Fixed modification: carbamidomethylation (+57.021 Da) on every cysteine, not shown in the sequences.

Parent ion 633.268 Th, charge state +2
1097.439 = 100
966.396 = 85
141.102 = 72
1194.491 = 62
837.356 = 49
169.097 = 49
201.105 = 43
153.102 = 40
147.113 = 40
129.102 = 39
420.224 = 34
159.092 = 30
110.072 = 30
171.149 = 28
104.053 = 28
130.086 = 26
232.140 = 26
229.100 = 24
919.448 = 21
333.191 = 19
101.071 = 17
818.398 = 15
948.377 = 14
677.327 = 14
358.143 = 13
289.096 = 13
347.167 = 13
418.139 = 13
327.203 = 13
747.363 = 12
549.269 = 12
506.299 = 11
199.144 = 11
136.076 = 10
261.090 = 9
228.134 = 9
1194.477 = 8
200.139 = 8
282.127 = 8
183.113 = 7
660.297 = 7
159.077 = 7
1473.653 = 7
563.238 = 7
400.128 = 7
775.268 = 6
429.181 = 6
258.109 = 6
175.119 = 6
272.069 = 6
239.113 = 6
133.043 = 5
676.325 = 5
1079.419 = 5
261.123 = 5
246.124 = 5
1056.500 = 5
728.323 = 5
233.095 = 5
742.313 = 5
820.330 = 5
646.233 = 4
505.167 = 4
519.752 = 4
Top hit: APMECQESWK (very high)
Modified residues: only the fixed ones
Monoisotopic mass: 1264.5216 Da
Bond coverage: 9 of 9
From protein: Hyaluronan mediated motility receptor (HMMR, O75330)
Residues: 715-724
Protein's organism: Homo sapiens
Marked peaks: 147.11 (y(1) +K), 333.19 (y(2) +W), 420.22 (y(3) +S), 549.27 (y(4) +E), 677.33 (y(5) +Q), 837.36 (y(6) +C), 966.40 (y(7) +E), 1097.44 (y(8) +M), 1194.49 (y(9) +P), 169.10 (b(2) +AP), 429.18 (b(4) +ME), 129.10 (y(1)-18), 130.09 (y(1)-17), 660.30 (y(5)-17), 820.33 (y(6)-17), 1079.42 (y(8)-18), 282.13 (b(3)-18), 141.10 (a(2)), 201.11 (internal PM-28), 229.10 (internal PM), 233.10 (internal ME-28), 258.11 (internal QE), 261.09 (internal ME), 289.10 (internal CQ), 358.14 (internal PME), 400.13 (internal ECQ-18), 418.14 (internal ECQ), 646.23 (internal PMECQ), 101.07 (Q immonium), 104.05 (M immonium), 133.04 (C(cam) immonium), 159.09 (W immonium)

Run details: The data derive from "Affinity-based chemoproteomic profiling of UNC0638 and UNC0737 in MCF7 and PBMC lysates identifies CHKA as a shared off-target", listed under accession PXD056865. Sampled organism(s): Homo sapiens. The sample: strain: MCF7; material: whole cell lysate; extract: affinity pull-down on immobilised UNC0965 (biotinylated UNC0638). Cleavage enzyme: trypsin. Instrument of acquisition: Q Exactive. Charge deconvolution was applied to those fragments whose charge was readable.